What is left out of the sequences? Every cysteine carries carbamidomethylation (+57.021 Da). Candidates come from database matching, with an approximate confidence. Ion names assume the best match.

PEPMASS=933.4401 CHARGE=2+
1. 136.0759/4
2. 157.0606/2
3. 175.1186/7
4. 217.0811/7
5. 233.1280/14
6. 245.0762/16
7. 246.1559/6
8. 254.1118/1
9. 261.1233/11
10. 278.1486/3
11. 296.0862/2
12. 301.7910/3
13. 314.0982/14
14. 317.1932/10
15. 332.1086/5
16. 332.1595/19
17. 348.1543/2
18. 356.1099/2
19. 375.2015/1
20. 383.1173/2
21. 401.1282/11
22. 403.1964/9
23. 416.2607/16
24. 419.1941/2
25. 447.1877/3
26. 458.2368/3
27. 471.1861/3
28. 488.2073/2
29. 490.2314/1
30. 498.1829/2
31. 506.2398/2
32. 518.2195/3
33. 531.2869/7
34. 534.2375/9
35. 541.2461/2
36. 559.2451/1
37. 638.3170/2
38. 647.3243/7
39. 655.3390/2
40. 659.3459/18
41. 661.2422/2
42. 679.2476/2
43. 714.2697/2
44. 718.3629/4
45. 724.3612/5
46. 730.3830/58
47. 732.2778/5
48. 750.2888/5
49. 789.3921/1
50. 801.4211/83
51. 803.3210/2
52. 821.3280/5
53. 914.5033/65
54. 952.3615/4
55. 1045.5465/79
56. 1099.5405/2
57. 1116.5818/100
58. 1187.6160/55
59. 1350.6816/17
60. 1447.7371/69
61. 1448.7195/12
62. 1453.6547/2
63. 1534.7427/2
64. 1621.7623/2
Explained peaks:
y1	175.1186
y2	246.1559
y3	317.1932
y4	416.2607
y5	531.2869
y6	659.3459
y7	730.3830
y8	801.4211
y9	914.5033
y10	1045.5465
y11	1116.5818
y12	1187.6160
y13	1350.6816
y14	1447.7371
b2	245.0762
b3	332.1086
b7	750.2888
b8	821.3280
b9	952.3615
b3-H2O	314.0982
b4-H2O	401.1282
b5-H2O	498.1829
b6-H2O	661.2422
b7-H2O	732.2778
b8-H2O	803.3210
a2	217.0811
int. PY-CO	233.1280
int. PY	261.1233
int. PYA	332.1595
int. SPY	348.1543
int. PYAA	403.1964
int. SPYA	419.1941
int. PYAAM	534.2375
int. PYAAML	647.3243
imm(Y)	136.0759
Possible peptides:
#1 DESSPYAAMLAAQDVAAR [0.99]
Mods: none
Formula: C78H124N22O29S
Calculated mass: 1864.8625 Da
Mass error: +1.7 ppm
Explained intensity: 91%
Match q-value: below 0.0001
Measured neutral mass: 1864.866 Da
Residues whose order the peaks leave open: D1-E2

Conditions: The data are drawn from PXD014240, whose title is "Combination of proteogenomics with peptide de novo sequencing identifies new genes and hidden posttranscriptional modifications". Biological source: Sordaria macrospora. Sample conditions: strain: R19027 (wild type); genotype: wild type; genome: PRJNA391581; material: mycelium; time: 7 days; medium: BMM liquid medium; method: trypsin digestion, pH 8. Peptides were generated by digestion with trypsin.